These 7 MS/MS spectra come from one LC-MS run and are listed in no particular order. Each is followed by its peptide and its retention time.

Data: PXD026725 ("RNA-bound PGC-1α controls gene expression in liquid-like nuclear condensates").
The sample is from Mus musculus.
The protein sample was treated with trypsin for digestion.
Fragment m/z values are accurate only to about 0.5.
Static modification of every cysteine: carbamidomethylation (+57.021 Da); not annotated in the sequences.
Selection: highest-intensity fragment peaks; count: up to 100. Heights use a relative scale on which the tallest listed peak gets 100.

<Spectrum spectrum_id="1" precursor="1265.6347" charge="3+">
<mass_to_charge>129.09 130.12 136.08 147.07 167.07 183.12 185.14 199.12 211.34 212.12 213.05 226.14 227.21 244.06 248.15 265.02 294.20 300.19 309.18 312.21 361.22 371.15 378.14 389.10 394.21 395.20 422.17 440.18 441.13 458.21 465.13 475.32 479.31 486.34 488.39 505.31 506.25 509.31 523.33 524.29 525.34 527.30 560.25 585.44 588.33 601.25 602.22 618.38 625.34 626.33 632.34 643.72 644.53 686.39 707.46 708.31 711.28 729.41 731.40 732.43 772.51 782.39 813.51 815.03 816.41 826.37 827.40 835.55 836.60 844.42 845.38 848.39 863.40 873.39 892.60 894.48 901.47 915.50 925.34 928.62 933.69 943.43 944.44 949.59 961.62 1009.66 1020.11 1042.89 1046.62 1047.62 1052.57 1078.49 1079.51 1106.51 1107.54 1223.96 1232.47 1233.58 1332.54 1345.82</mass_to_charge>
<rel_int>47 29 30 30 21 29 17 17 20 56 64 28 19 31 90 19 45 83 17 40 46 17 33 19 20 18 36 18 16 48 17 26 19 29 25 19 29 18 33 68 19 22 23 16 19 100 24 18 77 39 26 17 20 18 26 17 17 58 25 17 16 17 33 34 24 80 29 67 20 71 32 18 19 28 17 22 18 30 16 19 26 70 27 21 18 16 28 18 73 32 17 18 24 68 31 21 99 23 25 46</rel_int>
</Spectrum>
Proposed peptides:
  PDSWDKDVYPEPPSRTPAPSPQTSLPNPITYLTK [very high, 99%]
Peak labels: b5 at 601.25; y23(2+) at 1232.47; y2 at 248.15; b3 at 300.19; b7-H2O at 826.37; y5 at 625.34; y9 at 1046.62; b7 at 844.42; b8 at 943.43; y4 at 524.29; b9 at 1106.51; y7 at 835.55; b2 at 213.05; b6 at 729.41; y1-H2O at 129.09; y3 at 361.22; y5+i at 626.33; b7+i at 845.38; y9+i at 1047.62; b9+i at 1107.54; y1 at 147.07; immonium Y at 136.08; b7-H2O+i at 827.40; b4 at 486.34; b18(2+) or b28(3+) at 1020.11; b8+i at 944.44; y8(2+) at 475.32; b11 at 1332.54; b5+i at 602.22; y8 at 949.59; y7+i at 836.60; y4+i at 525.34; a9 at 1078.49; a2 at 185.14
Elution time: 64.0 minutes

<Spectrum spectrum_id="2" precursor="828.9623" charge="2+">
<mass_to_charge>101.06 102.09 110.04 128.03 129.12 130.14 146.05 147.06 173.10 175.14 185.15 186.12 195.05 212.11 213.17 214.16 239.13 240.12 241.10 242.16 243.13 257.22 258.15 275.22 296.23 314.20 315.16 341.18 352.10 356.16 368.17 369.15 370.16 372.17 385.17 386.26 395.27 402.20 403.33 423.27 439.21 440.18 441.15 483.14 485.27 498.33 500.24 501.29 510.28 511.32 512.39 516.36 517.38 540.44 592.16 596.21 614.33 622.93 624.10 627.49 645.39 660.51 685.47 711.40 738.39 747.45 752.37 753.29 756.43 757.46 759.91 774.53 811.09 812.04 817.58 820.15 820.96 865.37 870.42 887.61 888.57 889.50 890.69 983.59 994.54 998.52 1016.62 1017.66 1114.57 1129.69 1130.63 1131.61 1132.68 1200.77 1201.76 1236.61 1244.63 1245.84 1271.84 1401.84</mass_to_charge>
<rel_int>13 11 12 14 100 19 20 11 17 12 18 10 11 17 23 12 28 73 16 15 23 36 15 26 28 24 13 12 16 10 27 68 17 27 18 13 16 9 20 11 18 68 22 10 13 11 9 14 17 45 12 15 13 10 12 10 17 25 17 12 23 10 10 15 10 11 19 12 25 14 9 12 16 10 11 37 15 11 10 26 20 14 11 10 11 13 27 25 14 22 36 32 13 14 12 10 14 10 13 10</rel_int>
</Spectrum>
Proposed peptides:
  QQEAALELEELKKK [very high, 99%]
Peak labels: y1-H2O at 129.12; b2-NH3 at 240.12; b3-NH3 at 369.15; b4-NH3 at 440.18; b5-NH3 at 511.32; parent-H2O(2+) at 820.15; b2 or y2-H2O at 257.22; b2-H2O at 239.13; b3-H2O at 368.17; y8 at 1016.62; y2 at 275.22; y7 at 887.61; y5 at 645.39; b4-NH3+i at 441.15; y9 at 1129.69; y3 at 403.33; b7-H2O at 752.37; b4-H2O at 439.21; b3-NH3+i at 370.16; b5-H2O at 510.28; y4 at 516.36; y10 at 1200.77; y11 at 1271.84; a1 at 101.06; y10+i at 1201.76; b5-NH3+i at 512.39; y6 at 774.53; b9-H2O at 994.54; b8-H2O at 865.37; b11-H2O at 1236.61; a5 at 500.24
Elution time: 41.8 minutes

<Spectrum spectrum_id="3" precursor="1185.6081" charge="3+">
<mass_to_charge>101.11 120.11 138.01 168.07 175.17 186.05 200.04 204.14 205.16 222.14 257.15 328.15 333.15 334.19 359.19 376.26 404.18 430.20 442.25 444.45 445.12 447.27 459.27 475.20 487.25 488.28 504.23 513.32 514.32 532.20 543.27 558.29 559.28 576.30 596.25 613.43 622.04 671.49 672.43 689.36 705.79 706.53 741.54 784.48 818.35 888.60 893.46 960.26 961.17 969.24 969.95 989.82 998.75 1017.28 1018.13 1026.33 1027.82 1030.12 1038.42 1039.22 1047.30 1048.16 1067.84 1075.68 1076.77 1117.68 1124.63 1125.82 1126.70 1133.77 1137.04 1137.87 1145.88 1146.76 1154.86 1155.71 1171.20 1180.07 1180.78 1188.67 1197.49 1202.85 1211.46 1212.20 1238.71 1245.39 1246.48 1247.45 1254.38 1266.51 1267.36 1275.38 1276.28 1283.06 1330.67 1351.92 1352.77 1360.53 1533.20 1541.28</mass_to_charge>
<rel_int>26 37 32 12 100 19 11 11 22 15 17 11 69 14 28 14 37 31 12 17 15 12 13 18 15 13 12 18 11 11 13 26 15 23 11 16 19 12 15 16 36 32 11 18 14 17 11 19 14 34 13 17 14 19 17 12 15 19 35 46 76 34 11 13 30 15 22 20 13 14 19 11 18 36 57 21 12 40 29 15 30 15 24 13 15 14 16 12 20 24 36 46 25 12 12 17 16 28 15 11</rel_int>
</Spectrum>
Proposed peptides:
  FGQAATMEGIGAIGGTPPAFNRPAPGAEFAPNKRR [very high, 99%]
Peak labels: y1 at 175.17; y19(2+) at 1047.30; b3 at 333.15; y22(2+) at 1154.86; y25(2+) at 1275.38; immonium F at 120.11; b4 at 404.18; y13(2+) at 705.79; y27(2+) at 1360.53; b6-H2O at 558.29; y23(2+) at 1211.46; b6 at 576.30; b2 at 205.16; y11(2+) at 622.04; b5 at 475.20; y7 at 888.60; b7-H2O at 689.36; y30(3+) at 1027.82; b8-H2O at 818.35; y18(2+) at 998.75; y3 at 459.27; a5 or b9(2+) at 447.27; y3-NH3 at 442.25; y30(2+) at 1541.28; y6 at 741.54; b9 at 893.46
Elution time: 58.3 minutes

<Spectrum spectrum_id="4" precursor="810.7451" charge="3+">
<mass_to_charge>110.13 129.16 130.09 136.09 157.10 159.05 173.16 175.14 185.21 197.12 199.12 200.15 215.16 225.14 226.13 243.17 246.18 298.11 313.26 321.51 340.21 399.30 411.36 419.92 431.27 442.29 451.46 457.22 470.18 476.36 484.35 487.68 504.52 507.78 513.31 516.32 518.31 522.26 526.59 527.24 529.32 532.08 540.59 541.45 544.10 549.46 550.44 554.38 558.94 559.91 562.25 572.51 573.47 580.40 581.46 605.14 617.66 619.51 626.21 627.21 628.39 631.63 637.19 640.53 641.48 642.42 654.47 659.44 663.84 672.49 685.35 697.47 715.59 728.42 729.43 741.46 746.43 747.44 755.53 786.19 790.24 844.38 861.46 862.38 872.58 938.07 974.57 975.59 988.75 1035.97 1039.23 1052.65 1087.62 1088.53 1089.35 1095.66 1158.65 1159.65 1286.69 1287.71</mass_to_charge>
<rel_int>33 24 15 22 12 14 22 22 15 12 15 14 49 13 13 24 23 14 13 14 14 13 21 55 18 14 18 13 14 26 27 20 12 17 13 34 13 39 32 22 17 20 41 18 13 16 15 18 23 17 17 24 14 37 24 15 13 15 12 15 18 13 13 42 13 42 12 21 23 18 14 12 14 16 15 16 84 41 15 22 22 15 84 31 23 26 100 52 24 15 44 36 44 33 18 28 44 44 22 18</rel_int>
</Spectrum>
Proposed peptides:
  RQNKDLM(ox)ELQALIDSHFEAR [very high, 99%]
Peak labels: y8 at 974.57; y7 at 861.46; y6 at 746.43; y8+i at 975.59; y10 at 1158.65; y9 at 1087.62; b5 at 642.42; y6+i at 747.44; y4 at 522.26; b8(2+) at 516.32; immonium H at 110.13; y9+i at 1088.53; y7+i at 862.38; a1 at 129.16; y2 at 246.18; y11 at 1286.69; y1 at 175.14; y5 at 659.44; y11+i at 1287.71; y7(2+) at 431.27; b11(2+) at 672.49; y6-H2O at 728.42; b6 at 755.53; y7-NH3 at 844.38; b10(2+) or b16(3+) at 637.19; b3 at 399.30
Elution time: 61.6 minutes

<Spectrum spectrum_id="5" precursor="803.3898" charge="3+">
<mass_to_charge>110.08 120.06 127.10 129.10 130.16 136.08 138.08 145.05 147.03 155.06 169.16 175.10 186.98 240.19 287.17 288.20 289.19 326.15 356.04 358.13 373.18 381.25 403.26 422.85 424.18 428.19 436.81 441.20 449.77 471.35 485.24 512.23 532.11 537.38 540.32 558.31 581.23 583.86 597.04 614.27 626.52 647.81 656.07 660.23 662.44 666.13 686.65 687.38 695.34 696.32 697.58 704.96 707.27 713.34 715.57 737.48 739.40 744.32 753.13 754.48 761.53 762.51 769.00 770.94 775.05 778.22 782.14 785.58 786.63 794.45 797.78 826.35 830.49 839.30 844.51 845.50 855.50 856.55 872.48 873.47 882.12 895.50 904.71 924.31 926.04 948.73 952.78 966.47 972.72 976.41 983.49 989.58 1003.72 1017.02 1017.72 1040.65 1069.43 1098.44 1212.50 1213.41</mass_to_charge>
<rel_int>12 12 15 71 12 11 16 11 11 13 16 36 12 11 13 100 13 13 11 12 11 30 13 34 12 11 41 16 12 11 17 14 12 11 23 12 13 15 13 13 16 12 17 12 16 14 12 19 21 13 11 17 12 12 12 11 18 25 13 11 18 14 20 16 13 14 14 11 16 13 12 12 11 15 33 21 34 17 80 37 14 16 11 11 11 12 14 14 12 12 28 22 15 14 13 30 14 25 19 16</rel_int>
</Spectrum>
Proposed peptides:
  FRHVFGQPVKNDQCYEDIR [very high, 99%]
Peak labels: y2 at 288.20; b7 at 872.48; b7(2+) at 436.81; b7+i at 873.47; y1 at 175.10; y6 at 855.50; y7 at 983.49; y8 at 1098.44; b6 at 744.32; b4 at 540.32; y5 at 695.34; y9 at 1212.50; b5 at 687.38; b8(2+) at 485.24; b11(2+) at 656.07; y6+i at 856.55; y9+i at 1213.41; b3 at 441.20; b16(2+) at 1003.72; y3 at 403.26; b2-NH3 at 287.17; b3-NH3 at 424.18; immonium H at 110.08; b12(2+) at 713.34; immonium F at 120.06; immonium Y at 136.08
Elution time: 39.0 minutes

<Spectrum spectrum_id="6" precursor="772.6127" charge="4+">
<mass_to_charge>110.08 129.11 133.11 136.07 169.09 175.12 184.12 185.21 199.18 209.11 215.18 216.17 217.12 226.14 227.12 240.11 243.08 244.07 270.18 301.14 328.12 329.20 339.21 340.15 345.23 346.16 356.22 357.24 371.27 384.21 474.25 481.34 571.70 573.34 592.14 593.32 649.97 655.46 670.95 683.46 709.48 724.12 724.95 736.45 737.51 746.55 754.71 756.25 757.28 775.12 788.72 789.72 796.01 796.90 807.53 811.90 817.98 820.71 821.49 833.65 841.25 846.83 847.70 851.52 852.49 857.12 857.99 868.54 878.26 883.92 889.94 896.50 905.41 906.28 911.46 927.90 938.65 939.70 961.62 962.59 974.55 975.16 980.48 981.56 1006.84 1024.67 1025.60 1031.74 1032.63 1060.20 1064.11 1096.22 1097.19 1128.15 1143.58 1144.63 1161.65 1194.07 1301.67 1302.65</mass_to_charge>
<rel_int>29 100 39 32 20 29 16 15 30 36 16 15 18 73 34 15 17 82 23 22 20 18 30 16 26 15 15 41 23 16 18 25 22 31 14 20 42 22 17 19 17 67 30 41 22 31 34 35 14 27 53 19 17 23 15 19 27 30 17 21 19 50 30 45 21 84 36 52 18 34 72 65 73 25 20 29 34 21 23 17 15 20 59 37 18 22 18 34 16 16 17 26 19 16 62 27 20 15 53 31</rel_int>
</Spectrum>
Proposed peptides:
  DKLESEMEDAYHEHQANLLRQDLM(ox)R [high, 85%]
  DKLESEM(ox)EDAYHEHQANLLRQDLMR [very low, 10%]
The doubt is over which residue is modified.
Peak labels (first sequence): b2 at 244.07; b2-H2O at 226.14; y21(2+) at 1301.67; b21(3+) at 846.83; b3 at 357.24; y12(2+) at 756.25; immonium Y at 136.07; b5 at 573.34; b3-H2O at 339.21; y13(2+) at 820.71; y1 at 175.12; immonium H at 110.08
Elution time: 54.1 minutes

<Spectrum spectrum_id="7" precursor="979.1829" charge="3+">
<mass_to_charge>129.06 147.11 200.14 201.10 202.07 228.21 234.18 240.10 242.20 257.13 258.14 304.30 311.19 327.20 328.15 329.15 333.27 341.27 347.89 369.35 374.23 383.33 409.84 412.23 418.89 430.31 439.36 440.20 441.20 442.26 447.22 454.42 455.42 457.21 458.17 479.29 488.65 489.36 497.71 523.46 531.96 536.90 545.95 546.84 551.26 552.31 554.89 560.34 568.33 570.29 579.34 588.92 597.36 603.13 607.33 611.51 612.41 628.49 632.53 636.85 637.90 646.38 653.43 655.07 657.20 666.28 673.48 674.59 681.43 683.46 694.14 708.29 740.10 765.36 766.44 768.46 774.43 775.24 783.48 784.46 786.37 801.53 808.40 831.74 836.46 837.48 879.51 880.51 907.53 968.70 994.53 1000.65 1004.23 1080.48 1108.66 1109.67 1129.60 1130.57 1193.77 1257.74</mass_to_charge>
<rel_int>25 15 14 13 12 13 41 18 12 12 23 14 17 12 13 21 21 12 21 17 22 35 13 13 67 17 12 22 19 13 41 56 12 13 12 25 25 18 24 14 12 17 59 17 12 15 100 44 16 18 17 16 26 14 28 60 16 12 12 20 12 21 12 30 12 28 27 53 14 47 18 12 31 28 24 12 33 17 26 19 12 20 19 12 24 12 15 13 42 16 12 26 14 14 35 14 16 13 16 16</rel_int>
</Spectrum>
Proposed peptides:
  GRAGHQSAAASNLSGLSLQEAQQILNVSK [very high, 99%]
Peak labels: b12(2+) at 554.89; b9(2+) at 418.89; b13(2+) at 611.51; b10(2+) at 454.42; b15-H2O(2+) at 674.59; b15(2+) at 683.46; y5 at 560.34; b10 at 907.53; y4 at 447.22; y2 at 234.18; b12 at 1108.66; b8(2+) at 383.33; b17-H2O(2+) at 774.43; b16(2+) at 740.10; b14(2+) at 655.07; b8 at 765.36; b6 at 607.33; y6 at 673.48; b17(2+) or y7-H2O at 783.48; y9 at 1000.65; b5 at 479.29; b9 at 836.46; y3 at 333.27; b7(2+) at 347.89; y7 at 801.53; a6 at 579.34; y4-NH3 at 430.31; b20(2+) at 968.70; y10 at 1129.60; y11 at 1257.74; a10 at 879.51; y1 at 147.11; b21(2+) at 1004.23; b6(2+) at 304.30; b12+i at 1109.67; y10+i at 1130.57; b11 at 994.53; b9+i at 837.48
Elution time: 61.5 minutes